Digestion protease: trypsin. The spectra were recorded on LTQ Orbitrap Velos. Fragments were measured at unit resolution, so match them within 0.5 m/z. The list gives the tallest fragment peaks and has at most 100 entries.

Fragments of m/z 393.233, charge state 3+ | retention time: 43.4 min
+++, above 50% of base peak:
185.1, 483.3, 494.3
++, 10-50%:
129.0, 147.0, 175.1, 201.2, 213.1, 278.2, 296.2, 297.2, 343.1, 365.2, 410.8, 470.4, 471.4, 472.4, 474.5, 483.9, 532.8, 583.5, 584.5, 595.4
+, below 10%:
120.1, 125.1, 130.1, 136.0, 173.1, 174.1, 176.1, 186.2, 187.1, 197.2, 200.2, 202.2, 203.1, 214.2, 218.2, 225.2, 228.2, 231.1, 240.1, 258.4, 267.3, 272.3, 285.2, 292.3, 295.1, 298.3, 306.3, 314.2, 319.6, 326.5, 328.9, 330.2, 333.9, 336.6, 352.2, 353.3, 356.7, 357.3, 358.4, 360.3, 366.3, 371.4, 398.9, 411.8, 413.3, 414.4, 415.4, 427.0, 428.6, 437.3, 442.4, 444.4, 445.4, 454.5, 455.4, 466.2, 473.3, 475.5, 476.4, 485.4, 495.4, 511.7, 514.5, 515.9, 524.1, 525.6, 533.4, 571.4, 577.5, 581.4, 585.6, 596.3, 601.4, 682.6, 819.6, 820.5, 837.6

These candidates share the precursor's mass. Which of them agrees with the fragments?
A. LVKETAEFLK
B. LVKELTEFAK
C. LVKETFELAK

Option B. Matched b and y ions per candidate: 8 for A, 15 for B and 10 for C.

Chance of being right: 99%
Assignments:
147.0	y1
218.2	y2
365.2	y3
494.3	y4
595.4	y5
483.3	y8^2
532.8	y9^2
213.1	b2
470.4	b4
583.5	b5
343.1	b6^2
129.0	y1-H2O
201.2	y2-NH3
185.1	a2
120.1	imm F
366.3	y3 isotope
495.4	y4 isotope
596.3	y5 isotope